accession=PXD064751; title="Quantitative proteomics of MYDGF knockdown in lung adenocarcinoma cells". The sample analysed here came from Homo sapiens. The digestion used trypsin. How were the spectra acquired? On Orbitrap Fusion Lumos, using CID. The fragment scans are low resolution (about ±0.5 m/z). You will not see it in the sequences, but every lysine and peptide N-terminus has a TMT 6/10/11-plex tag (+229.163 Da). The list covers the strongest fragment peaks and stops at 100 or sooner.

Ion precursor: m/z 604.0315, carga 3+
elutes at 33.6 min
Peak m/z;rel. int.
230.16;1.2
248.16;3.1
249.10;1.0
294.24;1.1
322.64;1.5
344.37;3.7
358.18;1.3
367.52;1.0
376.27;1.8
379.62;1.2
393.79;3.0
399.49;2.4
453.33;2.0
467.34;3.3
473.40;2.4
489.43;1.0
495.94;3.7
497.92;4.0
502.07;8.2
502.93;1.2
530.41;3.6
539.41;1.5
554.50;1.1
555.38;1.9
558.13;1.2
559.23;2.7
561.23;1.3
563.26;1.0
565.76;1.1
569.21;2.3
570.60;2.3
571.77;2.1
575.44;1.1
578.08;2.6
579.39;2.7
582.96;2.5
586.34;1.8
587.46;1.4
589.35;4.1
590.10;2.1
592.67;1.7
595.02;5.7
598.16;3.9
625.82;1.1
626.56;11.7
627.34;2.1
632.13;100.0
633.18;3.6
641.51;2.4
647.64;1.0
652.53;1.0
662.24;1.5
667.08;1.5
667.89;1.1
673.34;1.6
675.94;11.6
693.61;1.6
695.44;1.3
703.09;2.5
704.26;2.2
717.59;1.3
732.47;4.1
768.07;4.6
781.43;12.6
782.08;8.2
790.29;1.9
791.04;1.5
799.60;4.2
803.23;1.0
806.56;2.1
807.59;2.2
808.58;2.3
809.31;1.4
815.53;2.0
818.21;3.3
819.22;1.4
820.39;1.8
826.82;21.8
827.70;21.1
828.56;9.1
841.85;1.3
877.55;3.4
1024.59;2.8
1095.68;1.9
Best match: KGAAFGFNVIATR (confident)
Modifications: only the fixed ones
Chemical formula: C78[13C]8H138N20[15N]2O20
Matched intensity: 14%
Bond coverage: 7 of 12
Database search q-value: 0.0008
Protein: Proteasome adapter and scaffold protein ECM29 (ECPAS, Q5VYK3)
Location: 1099-1111
Taxon: Homo sapiens
Observed mass: 1809.073 Da
Matched peaks:
b4++ 393.79
b5++ 467.34
b6++ 495.94
y5 559.23
b8++ 626.56
b9++ 675.94
b10++ 732.47
b11++ 768.07
y8 877.55
y9 1024.59